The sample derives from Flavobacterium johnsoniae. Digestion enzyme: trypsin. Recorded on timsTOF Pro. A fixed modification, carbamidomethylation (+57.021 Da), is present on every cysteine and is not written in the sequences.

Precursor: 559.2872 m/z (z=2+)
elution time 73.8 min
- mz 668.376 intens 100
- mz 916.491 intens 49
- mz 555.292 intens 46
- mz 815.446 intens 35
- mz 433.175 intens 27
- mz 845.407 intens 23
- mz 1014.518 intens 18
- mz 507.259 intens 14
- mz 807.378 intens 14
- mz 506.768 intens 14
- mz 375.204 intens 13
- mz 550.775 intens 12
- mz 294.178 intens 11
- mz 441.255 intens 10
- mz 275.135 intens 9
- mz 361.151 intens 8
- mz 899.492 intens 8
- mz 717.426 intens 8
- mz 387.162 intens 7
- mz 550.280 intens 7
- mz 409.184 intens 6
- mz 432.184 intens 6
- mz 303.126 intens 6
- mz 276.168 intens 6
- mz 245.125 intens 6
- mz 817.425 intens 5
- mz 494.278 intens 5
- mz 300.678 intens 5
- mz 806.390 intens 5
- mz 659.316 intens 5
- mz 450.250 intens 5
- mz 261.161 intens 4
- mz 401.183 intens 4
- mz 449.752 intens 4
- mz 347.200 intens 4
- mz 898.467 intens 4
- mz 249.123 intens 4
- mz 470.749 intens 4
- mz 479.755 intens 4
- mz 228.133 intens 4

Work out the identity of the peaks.
y2 +FK = 294.18, y3 +F = 441.26, y4 +N = 555.29, y5 +I = 668.38, y6 +F = 815.45, y7 +T = 916.49, b3 +SNT = 303.13, y2-H2O = 276.17, y8-H2O++ = 506.77, y8-NH3++ = 507.26, b4-H2O = 432.18, b4-NH3 = 433.18, b6-H2O = 659.32, b7-H2O = 806.39, a3 = 275.14, precursor-H2O++ = 550.28, precursor-NH3++ = 550.78, internal IN = 228.13, internal TF = 249.12, internal FI = 261.16, internal FIN = 375.20, internal NFF = 409.18

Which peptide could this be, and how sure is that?
1. SNTFINFFK	high